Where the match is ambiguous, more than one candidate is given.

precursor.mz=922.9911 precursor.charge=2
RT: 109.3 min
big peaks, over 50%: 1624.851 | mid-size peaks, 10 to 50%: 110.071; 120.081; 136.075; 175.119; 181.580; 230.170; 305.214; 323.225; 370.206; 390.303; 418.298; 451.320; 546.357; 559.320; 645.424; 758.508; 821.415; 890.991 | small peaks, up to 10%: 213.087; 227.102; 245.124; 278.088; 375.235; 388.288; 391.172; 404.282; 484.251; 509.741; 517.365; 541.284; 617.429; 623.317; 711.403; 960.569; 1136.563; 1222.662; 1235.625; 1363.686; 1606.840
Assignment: [+304.2071]-LQVISDFDM[+15.9949]TLSR
Estimated probability: 99%
Calculated mass: 1843.9674 Da; Mass error: +0.1 ppm; Intensity explained: 50%; Protein: 7-methylguanosine phosphate-specific 5'-nucleotidase (Nt5c3b, Q3UFY7); Location: 36-48; Neutral mass: 1843.968 Da; Order taken from the database: S5-D6, F7-D8, M9-T10, L11-S12
Annotation: 175.119 is y1; 375.235 is y3; 623.317 is y5; 418.298 is b1; 546.357 is b2; 645.424 is b3; 758.508 is b4; 960.569 is b6; 1222.662 is b8; 245.124 is y2-NH3; 559.320 is y5-CH4SO; 821.415 is y7-CH4SO; 1136.563 is y10-CH4SO; 1235.625 is y11-CH4SO; 1363.686 is y12-CH4SO; 390.303 is a1; 617.429 is a3; 890.991 is prec-CH4SO++; 120.081 is imm(F); 305.214 is cleaved tag

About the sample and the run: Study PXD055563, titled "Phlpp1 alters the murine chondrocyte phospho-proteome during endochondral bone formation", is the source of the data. Organism(s): Mus musculus. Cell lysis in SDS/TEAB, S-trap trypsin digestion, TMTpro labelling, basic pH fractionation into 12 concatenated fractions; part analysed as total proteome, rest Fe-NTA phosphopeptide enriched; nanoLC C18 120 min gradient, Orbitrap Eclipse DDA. Sample conditions: material: chondrocytes; extract: total protein (unenriched); fraction: 07. Proteins were cut into peptides with trypsin.